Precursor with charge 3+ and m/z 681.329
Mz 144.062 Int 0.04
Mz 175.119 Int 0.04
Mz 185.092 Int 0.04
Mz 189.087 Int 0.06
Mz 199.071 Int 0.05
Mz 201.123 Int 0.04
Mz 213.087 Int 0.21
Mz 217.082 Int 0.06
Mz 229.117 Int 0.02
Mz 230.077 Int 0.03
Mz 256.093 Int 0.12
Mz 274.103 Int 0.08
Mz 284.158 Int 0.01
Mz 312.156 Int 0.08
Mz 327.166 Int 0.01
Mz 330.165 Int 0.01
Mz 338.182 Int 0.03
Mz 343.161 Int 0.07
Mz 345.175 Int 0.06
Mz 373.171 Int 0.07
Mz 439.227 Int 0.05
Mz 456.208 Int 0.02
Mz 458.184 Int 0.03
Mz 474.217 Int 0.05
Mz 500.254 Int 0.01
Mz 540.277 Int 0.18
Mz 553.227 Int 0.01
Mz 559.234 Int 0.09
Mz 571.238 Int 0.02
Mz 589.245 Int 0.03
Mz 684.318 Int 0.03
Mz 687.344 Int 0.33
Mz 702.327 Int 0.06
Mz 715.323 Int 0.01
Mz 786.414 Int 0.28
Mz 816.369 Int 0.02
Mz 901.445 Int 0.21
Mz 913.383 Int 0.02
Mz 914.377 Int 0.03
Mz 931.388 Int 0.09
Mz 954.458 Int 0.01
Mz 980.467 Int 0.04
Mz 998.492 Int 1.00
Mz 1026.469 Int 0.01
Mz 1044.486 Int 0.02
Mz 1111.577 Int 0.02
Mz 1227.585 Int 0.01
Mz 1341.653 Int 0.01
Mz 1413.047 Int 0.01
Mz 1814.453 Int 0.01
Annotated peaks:
y1+ +R	175.119
y2+ +Y	338.182
y3+ +T	439.227
y4+ +T	540.277
y5+ +F	687.344
y6+ +V	786.414
y7+ +D	901.445
y8+ +P	998.492
y9+ +L	1111.577
b2+ +DT	217.082
b3+ +G	274.103
b4+ +V	373.171
b5+ +T	474.217
b6+ +D	589.245
b7+ +L	702.327
b8+ +N	816.369
b10+ +DL	1044.486
b2-H2O+	199.071
b3-H2O+	256.093
b5-H2O+	456.208
b6-H2O+	571.238
b7-H2O+	684.318
b9-H2O+	913.383
b9-NH3+	914.377
b10-H2O+	1026.469
a2+	189.087
a4+	345.175
int. PD-CO	185.092
int. VT	201.123
int. PD	213.087
int. DL	229.117
int. ND	230.077
int. PDV	312.156
int. TDL	330.165
int. DLN	343.161
int. DLND	458.184
Top hit: DTGVTDLNDLPDVFTTYR, probability 0.99
Bonds covered: 16 of 17; Protein match: Cryptochrome DASH (SMACR_01274, A0A8S8ZWB4); Position in protein: 172-189; Measured neutral mass: 2040.965 Da; Stretches of unproven order: D1-T2

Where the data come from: In terms of species, the sample is from Sordaria macrospora. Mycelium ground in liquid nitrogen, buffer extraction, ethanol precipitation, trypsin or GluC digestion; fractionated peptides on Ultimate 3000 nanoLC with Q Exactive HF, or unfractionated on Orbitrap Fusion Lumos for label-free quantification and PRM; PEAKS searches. Sample conditions: strain: R19027 (wild type); genotype: wild type; genome: PRJNA391581; material: mycelium; time: 7 days; medium: BMM liquid medium; method: trypsin digestion, pH 8. Proteolysis was carried out with trypsin.